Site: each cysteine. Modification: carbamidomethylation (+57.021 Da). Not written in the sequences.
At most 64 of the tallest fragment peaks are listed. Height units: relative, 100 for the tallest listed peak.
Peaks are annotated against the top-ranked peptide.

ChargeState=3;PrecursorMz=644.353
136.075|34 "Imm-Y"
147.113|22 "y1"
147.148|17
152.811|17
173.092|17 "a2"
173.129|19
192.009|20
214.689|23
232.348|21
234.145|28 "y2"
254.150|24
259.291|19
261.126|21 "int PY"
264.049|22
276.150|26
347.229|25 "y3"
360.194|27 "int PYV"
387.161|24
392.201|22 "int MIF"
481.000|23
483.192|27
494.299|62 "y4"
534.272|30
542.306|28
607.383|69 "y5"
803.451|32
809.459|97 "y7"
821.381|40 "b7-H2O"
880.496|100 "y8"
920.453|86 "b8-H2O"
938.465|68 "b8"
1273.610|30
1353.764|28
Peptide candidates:
- EASYKPYVIAAMIFLSK 0.99
Elemental formula: C92H143N19O24S | Monoisotopic mass: 1930.0274 Da | Explained intensity: 63% | Cleavages seen: 8 of 16 | From protein: Carbamoyltransferase YgeW (ygeW, B0MJH4) | Observed mass: 1930.037 Da

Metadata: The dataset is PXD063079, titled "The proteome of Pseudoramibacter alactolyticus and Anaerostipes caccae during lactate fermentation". Species listed for the study: Anaerostipes caccae and Pseudoramibacter alactolyticus. Mid-exponential cell pellets lysed by bead beating in deoxycholate/B-PER, TCA precipitation, reduction/alkylation, trypsin digestion, C18 tip cleanup; label-free nanoLC-MS/MS on Q Exactive, C18, positive mode, Top10 DDA. Conditions of this sample: material: cells; time: mid-exponential phase. The proteins were cleaved with trypsin. Spectra were acquired by HCD fragmentation; the instrument was Q Exactive.